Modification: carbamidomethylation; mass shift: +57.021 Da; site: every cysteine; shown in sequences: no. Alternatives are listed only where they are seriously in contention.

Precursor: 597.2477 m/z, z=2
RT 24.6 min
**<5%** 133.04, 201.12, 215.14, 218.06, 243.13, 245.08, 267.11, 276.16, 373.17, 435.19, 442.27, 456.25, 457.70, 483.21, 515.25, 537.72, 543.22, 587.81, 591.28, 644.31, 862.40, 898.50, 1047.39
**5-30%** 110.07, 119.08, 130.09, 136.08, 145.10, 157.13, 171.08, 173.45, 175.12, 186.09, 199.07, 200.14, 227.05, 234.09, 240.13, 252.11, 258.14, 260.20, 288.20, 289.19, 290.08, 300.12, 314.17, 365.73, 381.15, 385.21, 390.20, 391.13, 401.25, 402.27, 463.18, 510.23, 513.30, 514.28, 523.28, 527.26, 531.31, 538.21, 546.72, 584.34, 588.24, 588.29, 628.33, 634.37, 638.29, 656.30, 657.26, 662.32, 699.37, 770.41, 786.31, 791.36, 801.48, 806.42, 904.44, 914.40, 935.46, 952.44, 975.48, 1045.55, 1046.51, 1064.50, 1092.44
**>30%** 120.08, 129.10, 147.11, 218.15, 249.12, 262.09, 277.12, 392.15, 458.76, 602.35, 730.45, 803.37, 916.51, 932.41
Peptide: TCEFEHNEK
Probability: 99%
Modifications: only the fixed ones; Calculated mass: 1192.4819 Da; Cleavages seen: 8 of 8; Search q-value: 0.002; Source protein: Nucleotide-binding protein SMUL_0145 (SMUL_0145, A0AA86E162); Protein positions: 39-47; Protein's organism: Sulfurospirillum multivorans; Measured neutral mass: 1192.481 Da; Cleavage: one end was not made by the enzyme; Stretches of unproven order: none
Interpreted peaks: y_1+ (147.11), y_2+ (276.16), y_3+ (390.20), y_4+ (527.26), y_5+ (656.30), y_6+ (803.37), y_7+ (932.41), y_8+ (1092.44), y_8++ (546.72), b_2+ (262.09), b_3+ (391.13), b_8+ (1047.39), y_1-H2O+ (129.10), y_1-NH3+ (130.09), y_2-H2O+ (258.14), y_3-NH3+ (373.17), y_4-NH3+ (510.23), y_5-H2O+ (638.29), y_7-H2O+ (914.40), y_7-H2O++ (457.70), y_8-H2O++ (537.72), y_8-NH3++ (538.21), a_2+ (234.09), precursor-H2O++ (588.24), EHN internal (381.15), EFEH internal (543.22), imm H (110.07), imm F (120.08), imm C(cam) (133.04)

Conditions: Species in the dataset: Sulfurospirillum multivorans and Sulfurospirillum cavolei NBRC 109482. Sample conditions: material: cells; extract: crude extract, short SDS gel cleanup. The protease here was trypsin. The peptide ions were fragmented by HCD; the mass spectrometer was Orbitrap Fusion.